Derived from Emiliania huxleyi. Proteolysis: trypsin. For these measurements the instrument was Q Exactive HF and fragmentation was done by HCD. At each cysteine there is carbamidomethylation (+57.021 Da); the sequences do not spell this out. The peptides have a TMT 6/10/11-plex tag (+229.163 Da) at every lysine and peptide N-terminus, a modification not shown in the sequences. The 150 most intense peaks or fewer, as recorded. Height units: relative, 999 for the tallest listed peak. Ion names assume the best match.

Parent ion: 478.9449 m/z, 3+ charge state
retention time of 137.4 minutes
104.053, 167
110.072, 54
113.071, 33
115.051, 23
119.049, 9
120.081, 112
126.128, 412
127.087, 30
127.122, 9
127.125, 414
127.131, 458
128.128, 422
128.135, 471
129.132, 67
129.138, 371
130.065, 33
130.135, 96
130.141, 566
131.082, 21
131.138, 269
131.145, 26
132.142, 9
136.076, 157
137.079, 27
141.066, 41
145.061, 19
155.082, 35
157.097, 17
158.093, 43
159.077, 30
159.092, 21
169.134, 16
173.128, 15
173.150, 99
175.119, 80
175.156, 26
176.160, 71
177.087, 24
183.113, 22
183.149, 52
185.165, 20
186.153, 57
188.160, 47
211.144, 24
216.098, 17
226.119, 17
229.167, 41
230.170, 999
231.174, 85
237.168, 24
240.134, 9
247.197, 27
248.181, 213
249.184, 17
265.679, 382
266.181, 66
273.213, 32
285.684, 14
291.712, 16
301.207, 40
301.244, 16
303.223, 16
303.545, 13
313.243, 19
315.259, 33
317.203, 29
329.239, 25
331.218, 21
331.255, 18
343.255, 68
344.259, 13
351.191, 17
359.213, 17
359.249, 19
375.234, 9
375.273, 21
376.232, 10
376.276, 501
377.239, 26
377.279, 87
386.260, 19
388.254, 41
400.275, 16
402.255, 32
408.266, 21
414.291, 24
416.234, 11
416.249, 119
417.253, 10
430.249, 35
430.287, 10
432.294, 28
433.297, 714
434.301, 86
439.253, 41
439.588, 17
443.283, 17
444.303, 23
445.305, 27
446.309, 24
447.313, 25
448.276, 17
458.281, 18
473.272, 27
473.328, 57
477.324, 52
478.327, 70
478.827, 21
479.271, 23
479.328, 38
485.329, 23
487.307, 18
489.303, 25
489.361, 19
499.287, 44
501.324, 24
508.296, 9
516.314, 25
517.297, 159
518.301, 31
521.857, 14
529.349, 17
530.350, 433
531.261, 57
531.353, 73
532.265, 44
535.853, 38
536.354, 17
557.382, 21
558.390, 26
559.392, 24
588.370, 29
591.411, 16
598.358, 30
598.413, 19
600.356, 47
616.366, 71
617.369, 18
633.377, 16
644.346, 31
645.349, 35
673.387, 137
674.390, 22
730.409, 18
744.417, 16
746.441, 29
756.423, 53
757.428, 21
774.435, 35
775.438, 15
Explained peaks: immonium M at 104.053, tag reporter at 126.128, internal PG-CO at 127.087, tag reporter at 127.122, tag reporter at 127.125, tag reporter at 127.131, tag reporter at 128.128, tag reporter at 128.135, tag reporter at 129.132, tag reporter at 129.138, tag reporter at 130.135, tag reporter at 130.141, internal GT-CO at 131.082, tag reporter at 131.138, tag reporter at 131.145, tag reporter isotope at 132.142, internal GT-H2O at 141.066, internal PG at 155.082, internal VG at 157.097, internal GT at 159.077, immonium W at 159.092, intact tag at 230.170, intact tag isotope at 231.174, y3^2 at 265.679, y3^2 isotope at 266.181, y1-NH3 at 359.249, y1 at 376.276, y1 isotope at 377.279, a1 at 388.254, b1 at 416.249, b1 isotope at 417.253, y2 at 433.297, y2 isotope at 434.301, parent-NH3^3 at 473.272, a2 at 489.303, b2-H2O at 499.287, b2 at 517.297, b2 isotope at 518.301, y3 at 530.350, y3 isotope at 531.353, a3 at 588.370, b3-H2O at 598.358, b3 at 616.366, b3 isotope at 617.369, b4 at 673.387, b4 isotope at 674.390, a5 at 746.441, b5-H2O at 756.423, b5-H2O isotope at 757.428, b5 at 774.435, b5 isotope at 775.438
Rank 1: WTVGTMPGK - 0.99
Mods: only the fixed ones
Formula: C60[13C]8H109N13[15N]2O16S
Error: +1.5 ppm
Share of listed intensity explained: 73%
Bonds covered: 8 of 8
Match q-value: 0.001
Measured neutral mass: 1433.813 Da